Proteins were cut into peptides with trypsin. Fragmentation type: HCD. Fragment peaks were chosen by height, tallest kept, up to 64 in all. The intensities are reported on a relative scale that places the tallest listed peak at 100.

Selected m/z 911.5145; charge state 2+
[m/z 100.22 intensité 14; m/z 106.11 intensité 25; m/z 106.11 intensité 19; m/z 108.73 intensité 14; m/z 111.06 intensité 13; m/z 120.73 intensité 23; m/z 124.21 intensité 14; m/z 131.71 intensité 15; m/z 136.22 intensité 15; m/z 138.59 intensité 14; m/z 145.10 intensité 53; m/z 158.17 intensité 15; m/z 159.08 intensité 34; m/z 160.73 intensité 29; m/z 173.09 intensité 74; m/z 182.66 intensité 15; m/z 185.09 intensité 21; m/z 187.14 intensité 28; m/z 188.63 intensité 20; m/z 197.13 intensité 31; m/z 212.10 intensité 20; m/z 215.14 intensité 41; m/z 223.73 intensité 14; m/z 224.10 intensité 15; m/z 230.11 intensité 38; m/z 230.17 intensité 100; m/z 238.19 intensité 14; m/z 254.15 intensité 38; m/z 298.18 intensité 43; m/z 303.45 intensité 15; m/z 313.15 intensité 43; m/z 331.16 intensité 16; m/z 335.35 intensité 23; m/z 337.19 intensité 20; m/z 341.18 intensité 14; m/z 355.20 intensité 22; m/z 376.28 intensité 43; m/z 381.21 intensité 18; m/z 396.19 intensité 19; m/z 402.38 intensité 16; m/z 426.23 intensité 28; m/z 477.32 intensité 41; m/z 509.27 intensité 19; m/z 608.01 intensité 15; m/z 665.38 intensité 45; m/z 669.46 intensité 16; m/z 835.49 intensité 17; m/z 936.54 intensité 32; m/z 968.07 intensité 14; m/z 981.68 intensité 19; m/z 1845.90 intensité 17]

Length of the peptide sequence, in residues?
Length: 16 residues.

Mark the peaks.
376.28 = y_1+, 477.32 = y_2+, 665.38 = y_4+, 835.49 = y_6+, 936.54 = y_7+, 173.09 = b_2+, 230.11 = b_3+, 331.16 = b_4+, 212.10 = b_3-H2O+, 313.15 = b_4-H2O+, 426.23 = b_5-H2O+, 145.10 = a_2+, 230.17 = tag ion

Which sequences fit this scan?
TAGTLTIIDTGIGMTK(tmt) (confidence 0.99)

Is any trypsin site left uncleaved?
Missed sites: 0.

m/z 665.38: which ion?
Peak at m/z 665.38, assigned y_4+: the last 4 residues (GMTK), charge 1+.

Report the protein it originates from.
Heat shock protein 83 (Hsp83, P02828), residues 73 to 88.

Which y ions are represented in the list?
y1, y2, y4, y6 and y7.